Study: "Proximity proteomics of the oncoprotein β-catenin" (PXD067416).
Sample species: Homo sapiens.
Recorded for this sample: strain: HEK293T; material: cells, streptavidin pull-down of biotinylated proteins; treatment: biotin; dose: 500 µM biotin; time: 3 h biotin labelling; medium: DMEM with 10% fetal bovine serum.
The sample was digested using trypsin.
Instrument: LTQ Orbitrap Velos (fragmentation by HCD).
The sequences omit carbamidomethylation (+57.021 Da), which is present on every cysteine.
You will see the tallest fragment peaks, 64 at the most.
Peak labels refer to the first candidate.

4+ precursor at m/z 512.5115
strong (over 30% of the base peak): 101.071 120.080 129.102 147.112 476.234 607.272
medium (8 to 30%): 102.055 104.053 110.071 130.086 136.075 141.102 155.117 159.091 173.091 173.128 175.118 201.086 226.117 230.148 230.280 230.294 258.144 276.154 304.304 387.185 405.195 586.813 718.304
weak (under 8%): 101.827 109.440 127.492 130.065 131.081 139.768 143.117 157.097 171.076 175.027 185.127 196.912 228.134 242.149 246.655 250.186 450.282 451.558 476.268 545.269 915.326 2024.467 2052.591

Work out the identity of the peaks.
y1 at 147.112; y2 at 276.154; y3 at 405.195; y4 at 476.234; y5 at 607.272; b2 at 230.148; b4 at 545.269; b6^2 at 387.185; y1-H2O at 129.102; y1-NH3 at 130.086; y2-H2O at 258.144; y6-NH3 at 718.304; Imm-Q at 101.071; Imm-E at 102.055; Imm-M at 104.053; Imm-W at 159.091

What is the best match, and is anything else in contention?
TKWENNNKALLQMAEEK
Confidence: 99%

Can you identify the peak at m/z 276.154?
The peak at m/z 276.154 comes from y2, that is, the last 2 residues (EK), charge 1+.

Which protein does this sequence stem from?
Gamma-taxilin (TXLNG, Q9NUQ3), residues 401 to 417.

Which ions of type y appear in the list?
y1, y2, y3, y4 and y5.